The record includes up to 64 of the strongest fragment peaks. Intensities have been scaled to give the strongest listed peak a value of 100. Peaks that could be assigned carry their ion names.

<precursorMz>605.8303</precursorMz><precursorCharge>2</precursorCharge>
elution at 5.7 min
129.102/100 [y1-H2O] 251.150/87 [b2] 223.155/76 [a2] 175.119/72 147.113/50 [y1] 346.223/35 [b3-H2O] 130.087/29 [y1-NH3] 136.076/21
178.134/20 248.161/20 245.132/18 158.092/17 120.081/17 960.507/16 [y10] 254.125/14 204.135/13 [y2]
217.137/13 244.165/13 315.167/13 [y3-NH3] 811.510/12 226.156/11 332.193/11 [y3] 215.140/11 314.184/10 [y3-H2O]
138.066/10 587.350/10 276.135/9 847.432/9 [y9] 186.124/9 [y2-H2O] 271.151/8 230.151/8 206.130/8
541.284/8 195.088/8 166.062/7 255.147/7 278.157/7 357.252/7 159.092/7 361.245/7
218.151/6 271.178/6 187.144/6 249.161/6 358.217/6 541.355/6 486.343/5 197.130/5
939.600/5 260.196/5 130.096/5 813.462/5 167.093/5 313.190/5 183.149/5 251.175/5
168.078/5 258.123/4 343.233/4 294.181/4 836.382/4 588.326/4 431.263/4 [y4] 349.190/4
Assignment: HLLGTSNGVQGK
Confidence: 99%
Next best: none
PTMs: none | Molecular formula: C51H87N17O17 | Monoisotopic mass: 1209.6466 Da | Matched intensity: 49% | Bonds covered: 6 of 11

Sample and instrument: Long-term metaproteomics, resolved with metagenomes, was combined with ex situ kinetic tests to study the ecophysiology of a nitrous oxide (N2O)-emitting wastewater treatment plant community across seasons. The aim was to find the environmental and operational triggers of nitrification imbalance that lead to N2O emissions. Runs are activated sludge biomass samples collected over time. Conditions of this sample: organism: wastewater treatment plant microbial community; extract: total protein, tryptic peptides. Protease used: trypsin. Data were collected with HCD fragmentation on Q Exactive Plus.